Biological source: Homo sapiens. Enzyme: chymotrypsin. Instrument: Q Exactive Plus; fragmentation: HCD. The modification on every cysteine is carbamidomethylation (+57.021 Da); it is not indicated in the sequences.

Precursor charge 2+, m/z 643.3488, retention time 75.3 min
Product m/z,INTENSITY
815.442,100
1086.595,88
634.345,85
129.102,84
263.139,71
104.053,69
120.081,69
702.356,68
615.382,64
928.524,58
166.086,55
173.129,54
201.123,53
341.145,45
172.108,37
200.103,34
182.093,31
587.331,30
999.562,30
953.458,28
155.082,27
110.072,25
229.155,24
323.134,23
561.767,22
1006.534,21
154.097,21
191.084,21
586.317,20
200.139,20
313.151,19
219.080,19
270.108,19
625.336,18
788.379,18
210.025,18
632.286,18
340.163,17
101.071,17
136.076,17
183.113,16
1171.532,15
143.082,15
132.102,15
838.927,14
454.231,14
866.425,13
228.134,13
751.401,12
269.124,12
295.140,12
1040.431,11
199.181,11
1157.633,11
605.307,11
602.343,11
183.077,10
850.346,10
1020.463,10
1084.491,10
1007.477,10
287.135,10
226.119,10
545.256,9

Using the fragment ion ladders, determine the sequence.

Since the precursor at m/z 643.3488 has charge 2+, its neutral mass is 1284.683 Da.

Reading from the C-terminal end, the y series starts at water plus a proton (19.018):
y1 166.086: +147.068 = F
y2 263.139: +97.053 = P
y(n) 587.331: +324.192 = an open gap
y(n) 702.356: +115.025 = D
y(n) 815.442: +113.086 = L/I
y(n) 928.524: +113.082 = L/I
y(n) 999.562: +71.038 = A
y(n) 1086.595: +87.033 = S
y(n) 1157.633: +71.038 = A
Gap between the last y ion and the whole peptide (MH+): 128.06 = Q

We read the b series from the N-terminus, starting from a proton (1.007):
b2 200.103: +199.096 = possibly A + Q (order not shown)
b3 287.135: +87.032 = S

Putting the steps together: QASALLD(324.192 Da)PF. This is not a full sequence. I and L are not distinguished.

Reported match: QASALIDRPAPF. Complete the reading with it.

324.192 Da is RPA, whose residues add up to 324.191.
Peptide mass: 1284.683 Da (calculated).

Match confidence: 99%
Peak annotations: 166.086 y1 +F | 263.139 y2 +P | 587.331 y5 +RPA | 702.356 y6 +D | 815.442 y7 +I | 928.524 y8 +L | 999.562 y9 +A | 1086.595 y10 +S | 1157.633 y11 +A | 200.103 b2 +QA | 287.135 b3 +S | 182.093 b2-18 | 183.077 b2-17 | 269.124 b3-18 | 270.108 b3-17 | 340.163 b4-18 | 341.145 b4-17 | 454.231 b5-17 | 1006.534 b10-17 | 101.071 a1 | 172.108 a2 | 634.345 precursor-18^2 | 120.081 F immonium